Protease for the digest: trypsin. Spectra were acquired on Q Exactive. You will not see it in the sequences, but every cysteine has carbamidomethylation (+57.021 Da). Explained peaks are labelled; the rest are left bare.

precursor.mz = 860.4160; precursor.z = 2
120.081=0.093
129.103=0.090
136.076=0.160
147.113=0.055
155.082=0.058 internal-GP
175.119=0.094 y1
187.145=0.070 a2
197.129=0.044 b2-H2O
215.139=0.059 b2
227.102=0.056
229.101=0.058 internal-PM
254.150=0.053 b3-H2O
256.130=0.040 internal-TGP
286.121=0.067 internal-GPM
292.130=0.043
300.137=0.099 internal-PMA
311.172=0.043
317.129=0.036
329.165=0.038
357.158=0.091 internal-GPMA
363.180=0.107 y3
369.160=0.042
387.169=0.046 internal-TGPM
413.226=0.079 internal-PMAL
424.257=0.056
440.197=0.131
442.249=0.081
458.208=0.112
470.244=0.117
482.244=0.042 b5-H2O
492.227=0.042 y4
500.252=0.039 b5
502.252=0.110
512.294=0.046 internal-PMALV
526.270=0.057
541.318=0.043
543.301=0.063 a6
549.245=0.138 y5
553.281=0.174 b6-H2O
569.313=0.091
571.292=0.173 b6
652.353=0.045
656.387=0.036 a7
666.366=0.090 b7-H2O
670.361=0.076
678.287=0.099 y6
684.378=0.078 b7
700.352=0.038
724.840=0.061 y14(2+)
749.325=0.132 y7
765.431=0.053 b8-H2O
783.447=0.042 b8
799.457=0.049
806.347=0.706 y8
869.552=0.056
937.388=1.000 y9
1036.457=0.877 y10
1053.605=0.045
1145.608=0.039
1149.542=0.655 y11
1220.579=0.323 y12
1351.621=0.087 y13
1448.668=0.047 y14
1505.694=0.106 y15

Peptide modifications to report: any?
The answer is no.

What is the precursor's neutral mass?
1718.817 Da [(m/z − 1.00728) × 2].

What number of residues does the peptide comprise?
Its length is 17 residues.

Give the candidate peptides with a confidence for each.
LTGPMALVMGAEGEGMR
Assignment confidence: almost certain
Could also be: n/a

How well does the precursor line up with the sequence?
theoretical_mz=860.4150; error=+1.2 ppm.

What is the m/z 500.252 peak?
That peak, m/z 500.252, is b5: the first 5 residues (LTGPM), charge 1+.

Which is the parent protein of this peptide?
23S rRNA (guanosine-2'-O-)-methyltransferase RlmB (rlmB, Q7MYU6), residues 187 to 203.